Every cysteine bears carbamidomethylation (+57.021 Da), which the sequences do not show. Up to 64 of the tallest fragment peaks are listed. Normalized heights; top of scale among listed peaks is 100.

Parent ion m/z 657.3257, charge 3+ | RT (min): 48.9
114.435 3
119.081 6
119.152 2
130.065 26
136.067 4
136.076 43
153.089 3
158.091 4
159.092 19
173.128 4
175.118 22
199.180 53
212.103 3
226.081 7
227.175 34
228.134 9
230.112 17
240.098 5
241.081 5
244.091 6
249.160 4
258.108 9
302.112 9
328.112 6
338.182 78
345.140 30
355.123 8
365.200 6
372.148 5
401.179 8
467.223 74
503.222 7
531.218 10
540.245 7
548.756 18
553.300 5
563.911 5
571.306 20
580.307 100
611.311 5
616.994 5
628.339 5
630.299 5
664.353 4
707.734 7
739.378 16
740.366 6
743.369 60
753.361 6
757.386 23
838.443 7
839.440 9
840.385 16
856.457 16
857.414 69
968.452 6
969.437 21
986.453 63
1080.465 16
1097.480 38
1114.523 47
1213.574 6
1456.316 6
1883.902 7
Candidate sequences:
- LLTQDWVQENYLEYR [99%]
PTMs: none | Molecular formula: C90H132N22O28 | Theoretical neutral mass: 1968.9581 Da | Precursor error: -1.5 ppm
Assigned peaks: [(136.076, "imm(Y)"), (158.091, "y1-NH3"), (159.092, "imm(W)"), (175.118, "y1"), (199.180, "a2"), (212.103, "int(TQ-H2O)"), (227.175, "b2"), (228.134, "int(VQ)"), (230.112, "int(TQ)"), (240.098, "int(QE-H2O)"), (244.091, "int(QD)"), (258.108, "int(QE)"), (302.112, "int(DW)"), (338.182, "y2"), (345.140, "int(TQD)"), (372.148, "int(QEN)"), (401.179, "int(DWV)"), (467.223, "y3"), (531.218, "int(TQDW)"), (548.756, "y8-H2O(2+)"), (553.300, "b5-H2O"), (571.306, "b5"), (580.307, "y4"), (739.378, "b6-H2O"), (740.366, "b6-NH3"), (743.369, "y5"), (757.386, "b6"), (838.443, "b7-H2O"), (840.385, "y6-NH3"), (856.457, "b7"), (857.414, "y6"), (968.452, "y7-H2O"), (969.437, "y7-NH3"), (986.453, "y7"), (1097.480, "y8-NH3"), (1114.523, "y8"), (1213.574, "y9")]

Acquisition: The sample was obtained from Homo sapiens. Peptides were produced with trypsin as the protease. Frag. method: HCD.